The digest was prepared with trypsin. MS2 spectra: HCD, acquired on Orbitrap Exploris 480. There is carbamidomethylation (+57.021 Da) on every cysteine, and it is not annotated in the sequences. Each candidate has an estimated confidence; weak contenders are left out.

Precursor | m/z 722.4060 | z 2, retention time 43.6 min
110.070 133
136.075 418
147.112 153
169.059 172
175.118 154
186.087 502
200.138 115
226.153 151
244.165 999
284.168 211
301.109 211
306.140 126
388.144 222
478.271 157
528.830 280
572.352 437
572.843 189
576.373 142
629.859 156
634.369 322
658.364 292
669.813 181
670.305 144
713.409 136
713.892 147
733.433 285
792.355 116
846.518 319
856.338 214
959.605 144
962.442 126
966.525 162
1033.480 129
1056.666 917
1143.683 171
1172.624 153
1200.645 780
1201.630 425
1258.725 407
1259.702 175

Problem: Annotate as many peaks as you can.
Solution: y1 at 147.112, y2 at 244.165, y4 at 478.271, y5 at 634.369, y6 at 733.433, y7 at 846.518, y8 at 959.605, y9 at 1056.666, y9(2+) at 528.830, y10 at 1143.683, y10(2+) at 572.352, y11 at 1258.725, y11(2+) at 629.859, b2 at 186.087, b3 at 301.109, b4 at 388.144, b9 at 966.525, b11 at 1200.645, y2-H2O at 226.153, b2-NH3 at 169.059, precursor-H2O(2+) at 713.409, precursor-NH3(2+) at 713.892, imm. H at 110.070

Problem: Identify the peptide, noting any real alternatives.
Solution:
1. GQDSPILVRPHPK (confidence 99%)

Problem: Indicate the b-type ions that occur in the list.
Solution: b2, b3, b4, b9 and b11.

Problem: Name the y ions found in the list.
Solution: y1, y2, y4, y5, y6, y7, y8, y9, y10 and y11.

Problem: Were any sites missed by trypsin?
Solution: No site was missed.